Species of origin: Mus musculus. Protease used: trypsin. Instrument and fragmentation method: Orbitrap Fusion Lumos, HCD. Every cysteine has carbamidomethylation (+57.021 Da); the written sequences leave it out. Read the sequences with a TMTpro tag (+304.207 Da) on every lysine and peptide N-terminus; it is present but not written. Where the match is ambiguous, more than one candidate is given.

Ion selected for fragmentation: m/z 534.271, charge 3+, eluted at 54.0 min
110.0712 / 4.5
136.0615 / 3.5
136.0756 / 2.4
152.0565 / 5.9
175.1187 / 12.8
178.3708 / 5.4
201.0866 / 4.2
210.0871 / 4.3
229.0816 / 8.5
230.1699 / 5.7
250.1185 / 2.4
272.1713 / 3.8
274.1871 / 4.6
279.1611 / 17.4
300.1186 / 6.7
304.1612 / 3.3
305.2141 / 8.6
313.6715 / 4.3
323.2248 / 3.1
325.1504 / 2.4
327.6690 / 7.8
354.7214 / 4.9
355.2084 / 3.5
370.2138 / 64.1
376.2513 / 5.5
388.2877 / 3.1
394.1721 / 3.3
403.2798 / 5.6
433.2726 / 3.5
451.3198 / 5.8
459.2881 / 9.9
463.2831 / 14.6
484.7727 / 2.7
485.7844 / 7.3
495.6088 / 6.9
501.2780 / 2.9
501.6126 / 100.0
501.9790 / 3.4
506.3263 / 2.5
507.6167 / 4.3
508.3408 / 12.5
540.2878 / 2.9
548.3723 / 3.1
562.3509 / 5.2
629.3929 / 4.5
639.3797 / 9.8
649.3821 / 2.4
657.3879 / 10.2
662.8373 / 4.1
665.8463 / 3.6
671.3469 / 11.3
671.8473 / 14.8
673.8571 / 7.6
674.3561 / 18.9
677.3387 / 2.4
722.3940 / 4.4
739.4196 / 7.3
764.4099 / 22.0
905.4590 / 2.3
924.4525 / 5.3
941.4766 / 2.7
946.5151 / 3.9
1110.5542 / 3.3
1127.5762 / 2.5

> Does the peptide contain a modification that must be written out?
Reportable modification: yes; phosphorylation on S7.

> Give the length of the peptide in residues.
It has 11 residues.

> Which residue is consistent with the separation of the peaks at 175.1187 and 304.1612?
Peak-to-peak difference 129.0425; matches glutamate (E), residue mass 129.0426.

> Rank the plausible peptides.
ASVSDLS[+79.9663]PRER (0.99)

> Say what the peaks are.
* 501.61 = precursor-H3PO4^3
* 370.21 = y6-H3PO4^2
* 764.41 = b5
* 279.16 = y4^2
* 463.28 = b2
* 175.12 = y1
* 305.21 = whole tag
* 739.42 = y6-H3PO4
* 376.25 = b1
* 562.35 = b3
* 313.67 = y5-H3PO4^2
* 946.52 = b7-H3PO4
* 304.16 = y2
* 540.29 = y4-NH3
* 941.48 = y8-H3PO4
* 1127.58 = y10-H3PO4
* 649.38 = b4

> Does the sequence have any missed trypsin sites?
The peptide has 1, after R9.

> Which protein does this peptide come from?
Thyroid hormone receptor-associated protein 3 (Thrap3, Q569Z6), residues 237 to 247.

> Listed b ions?
b1, b2, b3, b4 and b5.